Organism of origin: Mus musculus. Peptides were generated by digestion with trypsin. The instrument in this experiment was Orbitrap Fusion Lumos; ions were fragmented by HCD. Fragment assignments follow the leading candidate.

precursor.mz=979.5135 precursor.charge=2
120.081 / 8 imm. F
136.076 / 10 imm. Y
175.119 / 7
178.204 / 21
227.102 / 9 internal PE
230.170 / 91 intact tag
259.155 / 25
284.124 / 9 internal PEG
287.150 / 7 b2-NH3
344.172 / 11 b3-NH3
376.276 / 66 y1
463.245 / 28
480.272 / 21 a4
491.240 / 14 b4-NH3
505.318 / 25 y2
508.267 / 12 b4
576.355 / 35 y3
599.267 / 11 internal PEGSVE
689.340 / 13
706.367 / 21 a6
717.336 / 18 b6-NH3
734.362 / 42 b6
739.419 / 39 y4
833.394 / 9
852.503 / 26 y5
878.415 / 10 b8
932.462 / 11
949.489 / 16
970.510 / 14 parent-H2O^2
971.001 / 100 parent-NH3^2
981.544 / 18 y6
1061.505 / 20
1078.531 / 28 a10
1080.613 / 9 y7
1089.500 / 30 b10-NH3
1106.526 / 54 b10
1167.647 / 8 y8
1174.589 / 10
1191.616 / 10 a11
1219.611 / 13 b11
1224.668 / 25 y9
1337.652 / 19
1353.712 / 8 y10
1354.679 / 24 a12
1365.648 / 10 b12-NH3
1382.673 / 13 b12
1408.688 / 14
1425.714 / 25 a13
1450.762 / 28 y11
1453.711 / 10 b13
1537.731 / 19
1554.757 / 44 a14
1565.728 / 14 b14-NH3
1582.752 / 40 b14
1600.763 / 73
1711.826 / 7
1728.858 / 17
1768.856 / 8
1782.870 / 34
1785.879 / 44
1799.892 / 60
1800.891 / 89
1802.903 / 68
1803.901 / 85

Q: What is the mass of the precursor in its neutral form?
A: 1957.012 Da; that is (m/z − 1.00728) times 2.

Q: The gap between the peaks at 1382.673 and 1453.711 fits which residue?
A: They sit 71.038 apart, and that matches alanine (A) (residue mass 71.037).

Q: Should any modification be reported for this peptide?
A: Yes. To report: a TMT 6/10/11-plex tag on K15.

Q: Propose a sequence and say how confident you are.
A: RFGFPEGSVELYAEK[TMT6plex] [near certain, 99%]